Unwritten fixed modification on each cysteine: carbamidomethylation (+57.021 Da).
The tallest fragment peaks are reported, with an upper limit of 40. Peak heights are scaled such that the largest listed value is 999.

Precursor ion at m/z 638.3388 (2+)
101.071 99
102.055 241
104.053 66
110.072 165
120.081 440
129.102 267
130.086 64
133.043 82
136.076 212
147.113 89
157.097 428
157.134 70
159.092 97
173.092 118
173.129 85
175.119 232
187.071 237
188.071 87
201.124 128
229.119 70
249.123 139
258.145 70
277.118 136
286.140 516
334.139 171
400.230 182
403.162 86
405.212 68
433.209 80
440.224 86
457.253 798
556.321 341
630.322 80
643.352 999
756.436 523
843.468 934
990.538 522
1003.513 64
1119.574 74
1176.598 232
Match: VGEFSLSVGPQR 99%
PTMs: none | Precursor mass error: +0.9 ppm | Intensity explained: 86% | Cleavages seen: 10 of 11 | Species: Homo sapiens
Peaks accounted for:
175.12 → y1
400.23 → y3
457.25 → y4
556.32 → y5
643.35 → y6
756.44 → y7
843.47 → y8
990.54 → y9
1119.57 → y10
1176.60 → y11
157.10 → b2
286.14 → b3
433.21 → b4
440.22 → y4-NH3
129.10 → a2
258.15 → a3
405.21 → a4
173.13 → internal SL-CO
187.07 → internal GE
201.12 → internal SL
249.12 → internal EF-CO
277.12 → internal EF
334.14 → internal GEF
101.07 → imm(Q)
102.06 → imm(E)
120.08 → imm(F)

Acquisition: The material is from Homo sapiens. Sample conditions: run type: fraction series; strain: Hep3B; material: cells; health: hepatocellular carcinoma; method: Q Exactive, data-dependent LC-MS/MS; fraction: fraction 8. Acquired with HCD fragmentation.